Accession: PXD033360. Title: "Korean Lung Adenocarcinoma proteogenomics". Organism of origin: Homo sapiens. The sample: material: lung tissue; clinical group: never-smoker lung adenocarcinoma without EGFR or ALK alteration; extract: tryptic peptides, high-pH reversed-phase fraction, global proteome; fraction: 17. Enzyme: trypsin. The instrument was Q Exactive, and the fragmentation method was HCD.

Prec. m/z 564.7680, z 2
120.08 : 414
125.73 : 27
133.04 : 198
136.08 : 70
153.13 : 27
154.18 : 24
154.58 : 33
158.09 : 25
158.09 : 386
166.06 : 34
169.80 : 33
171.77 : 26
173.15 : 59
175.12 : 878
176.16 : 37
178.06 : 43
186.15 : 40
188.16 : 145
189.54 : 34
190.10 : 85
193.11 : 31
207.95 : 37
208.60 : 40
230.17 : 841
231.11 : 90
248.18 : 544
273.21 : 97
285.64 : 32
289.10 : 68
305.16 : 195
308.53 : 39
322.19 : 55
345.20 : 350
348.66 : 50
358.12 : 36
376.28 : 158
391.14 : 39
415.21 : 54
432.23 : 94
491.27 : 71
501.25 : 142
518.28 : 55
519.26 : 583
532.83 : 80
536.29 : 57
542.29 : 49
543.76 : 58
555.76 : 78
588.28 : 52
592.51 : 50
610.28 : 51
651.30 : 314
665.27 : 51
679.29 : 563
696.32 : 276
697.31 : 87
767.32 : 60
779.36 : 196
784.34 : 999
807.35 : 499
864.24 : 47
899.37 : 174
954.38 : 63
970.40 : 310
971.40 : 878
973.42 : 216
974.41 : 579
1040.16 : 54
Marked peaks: y1 +R (175.12), y2 +F (322.19), y4 +C(cam)Q (610.28), y5 +S (697.31), y6 +S (784.34), b1 +(tmt)-D (345.20), b2 +S (432.23), b3 +S (519.26), b4 +C(cam) (679.29), b5 +Q (807.35), y1-NH3 (158.09), y2-NH3 (305.16), y6-NH3 (767.32), b3-H2O (501.25), a3 (491.27), a4 (651.30), a5 (779.36), parent-H2O^2 (555.76), internal C(cam)Q (289.10), imm(F) (120.08), imm(C(cam)) (133.04), intact tag (230.17)
Sequence: (tmt)-DSSC(cam)QFR [firm, 99%]
Calculated monoisotopic mass: 1127.5232 Da; Precursor error: -1.6 ppm; Intensity explained: 59%; Protein's organism: Homo sapiens; Precursor neutral mass: 1127.521 Da; Order taken from the database: none